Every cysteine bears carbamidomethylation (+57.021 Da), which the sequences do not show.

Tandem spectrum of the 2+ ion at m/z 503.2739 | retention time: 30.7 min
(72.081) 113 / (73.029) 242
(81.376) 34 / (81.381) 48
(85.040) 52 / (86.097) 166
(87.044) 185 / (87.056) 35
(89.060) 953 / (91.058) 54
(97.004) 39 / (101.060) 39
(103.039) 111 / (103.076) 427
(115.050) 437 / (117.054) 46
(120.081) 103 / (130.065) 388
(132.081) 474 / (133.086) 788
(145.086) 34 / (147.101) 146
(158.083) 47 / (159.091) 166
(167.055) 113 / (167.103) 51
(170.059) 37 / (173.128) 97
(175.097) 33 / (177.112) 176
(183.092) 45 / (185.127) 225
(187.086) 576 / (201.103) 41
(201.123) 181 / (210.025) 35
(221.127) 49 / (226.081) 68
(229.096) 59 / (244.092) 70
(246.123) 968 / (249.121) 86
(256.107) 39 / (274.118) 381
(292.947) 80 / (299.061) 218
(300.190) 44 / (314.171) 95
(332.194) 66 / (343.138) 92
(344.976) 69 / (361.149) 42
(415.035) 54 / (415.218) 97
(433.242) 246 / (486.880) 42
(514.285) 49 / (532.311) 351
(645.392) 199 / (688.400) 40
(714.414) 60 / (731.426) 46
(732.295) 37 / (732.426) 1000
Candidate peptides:
1. SWSLVTFR[Label:13C(6)15N(4)], 0.99
PTMs: a heavy SILAC label on R8 | Molecular formula: C41[13C]6H70N8[15N]4O12 | Matched intensity: 37% | Taxon: Mus musculus
Interpreted peaks:
mz,ion
72.081,Imm-V
86.097,Imm-L/I
120.081,Imm-F
159.091,Imm-W
185.127,y(1)
246.123,a(2)
256.107,b(2)-18
274.118,b(2)
300.190,int. SLV
332.194,y(2)
343.138,b(3)-18
361.149,b(3)
433.242,y(3)
532.311,y(4)
645.392,y(5)
714.414,y(6)-18
732.426,y(6)

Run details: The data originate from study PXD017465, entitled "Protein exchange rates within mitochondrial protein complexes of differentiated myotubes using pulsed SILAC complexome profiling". This one is from Mus musculus. For digestion, trypsin was used. The fragmentation method was HCD, and the measurements were made on Q Exactive.